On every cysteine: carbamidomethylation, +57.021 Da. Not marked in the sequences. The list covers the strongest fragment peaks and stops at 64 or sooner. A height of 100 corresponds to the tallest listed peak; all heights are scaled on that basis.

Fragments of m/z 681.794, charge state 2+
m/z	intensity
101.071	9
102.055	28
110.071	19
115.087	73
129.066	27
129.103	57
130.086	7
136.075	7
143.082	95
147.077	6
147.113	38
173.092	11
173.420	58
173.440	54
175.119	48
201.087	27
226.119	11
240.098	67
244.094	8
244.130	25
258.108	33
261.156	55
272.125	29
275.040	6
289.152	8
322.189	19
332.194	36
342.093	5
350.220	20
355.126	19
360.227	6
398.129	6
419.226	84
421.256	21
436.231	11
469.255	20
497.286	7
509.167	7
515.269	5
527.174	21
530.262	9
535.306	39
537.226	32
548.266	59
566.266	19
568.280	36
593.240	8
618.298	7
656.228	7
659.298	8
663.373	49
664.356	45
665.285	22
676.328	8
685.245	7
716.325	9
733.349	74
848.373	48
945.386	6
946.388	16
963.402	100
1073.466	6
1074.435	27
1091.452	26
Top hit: AAEQDDGQESANK
Posterior probability: 99%
PTMs: none; Theoretical neutral mass: 1361.5695 Da; Explained intensity: 62%; Bond coverage: 11 of 12; Precursor neutral mass: 1361.573 Da; Residues whose order the peaks leave open: none
Explained peaks: imm(Q) 101.071, imm(E) 102.055, a2 115.087, y1-H2O 129.103, y1-NH3 130.086, b2 143.082, y1 147.113, internal AE-CO 173.092, internal AE 201.087, internal EQ-H2O 240.098, internal QD 244.094, a3 244.130, internal EQ 258.108, y2 261.156, b3 272.125, y3 332.194, y4 419.226, y5-H2O 530.262, y10-H2O(2+) 537.226, y5 548.266, y6-NH3 659.298, y6 676.328, y7-NH3 716.325, y7 733.349, y8 848.373, y9-H2O 945.386, y9 963.402, y10-NH3 1074.435, y10 1091.452

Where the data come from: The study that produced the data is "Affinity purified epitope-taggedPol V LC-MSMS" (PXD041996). The sample derives from Arabidopsis thaliana. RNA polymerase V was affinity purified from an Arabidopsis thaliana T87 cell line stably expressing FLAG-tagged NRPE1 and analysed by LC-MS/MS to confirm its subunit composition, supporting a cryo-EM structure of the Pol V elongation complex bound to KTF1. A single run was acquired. Protein cleavage by trypsin. Recorded with HCD fragmentation (instrument: Q Exactive).